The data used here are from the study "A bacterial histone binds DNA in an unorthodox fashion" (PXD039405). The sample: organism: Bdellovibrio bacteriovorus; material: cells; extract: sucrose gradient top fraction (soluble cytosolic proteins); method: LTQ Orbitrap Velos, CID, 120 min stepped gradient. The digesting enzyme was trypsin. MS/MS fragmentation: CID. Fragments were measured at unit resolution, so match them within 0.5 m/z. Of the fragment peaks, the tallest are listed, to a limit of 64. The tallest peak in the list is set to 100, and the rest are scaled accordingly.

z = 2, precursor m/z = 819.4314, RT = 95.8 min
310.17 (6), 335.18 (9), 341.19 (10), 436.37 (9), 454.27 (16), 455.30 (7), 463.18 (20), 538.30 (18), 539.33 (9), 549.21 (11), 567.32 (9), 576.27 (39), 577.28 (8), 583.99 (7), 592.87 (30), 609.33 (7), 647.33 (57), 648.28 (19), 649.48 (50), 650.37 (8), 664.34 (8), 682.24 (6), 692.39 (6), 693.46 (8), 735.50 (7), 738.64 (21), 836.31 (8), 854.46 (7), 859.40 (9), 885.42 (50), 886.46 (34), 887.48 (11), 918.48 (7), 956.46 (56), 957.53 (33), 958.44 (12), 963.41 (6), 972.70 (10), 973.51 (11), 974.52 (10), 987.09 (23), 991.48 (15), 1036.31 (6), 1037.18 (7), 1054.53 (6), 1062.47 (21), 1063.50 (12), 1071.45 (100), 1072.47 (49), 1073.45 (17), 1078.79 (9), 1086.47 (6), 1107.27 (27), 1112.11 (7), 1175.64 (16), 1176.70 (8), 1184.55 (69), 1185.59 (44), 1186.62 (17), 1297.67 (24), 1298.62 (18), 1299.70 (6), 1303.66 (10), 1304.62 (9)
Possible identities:
1. GSPVILDATHALQC[Carbamidomethyl]R (secure)
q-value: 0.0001
Protein match: 2-dehydro-3-deoxyphosphooctonate aldolase (kdsA, P61653)
Position in protein: 197-211
Observed mass: 1636.848 Da
Peak labels: 335.18 y(2), 341.19 b(4), 436.37 b(5)-18, 454.27 b(5), 455.30 b(5) isotope, 463.18 y(3), 567.32 b(6), 576.27 y(4), 577.28 y(4) isotope, 592.87 y(10)(2+), 647.33 y(5), 648.28 y(5) isotope, 649.48 y(11)(2+), 664.34 b(7)-18, 682.24 b(7), 735.50 b(8)-18, 836.31 b(9)-18, 854.46 b(9), 885.42 y(7), 886.46 y(7) isotope, 956.46 y(8), 957.53 y(8) isotope, 973.51 b(10)-18, 991.48 b(10), 1054.53 y(9)-17, 1062.47 b(11), 1063.50 b(11) isotope, 1071.45 y(9), 1072.47 y(9) isotope, 1175.64 b(12), 1176.70 b(12) isotope, 1184.55 y(10), 1185.59 y(10) isotope, 1297.67 y(11), 1298.62 y(11) isotope, 1303.66 b(13), 1304.62 b(13) isotope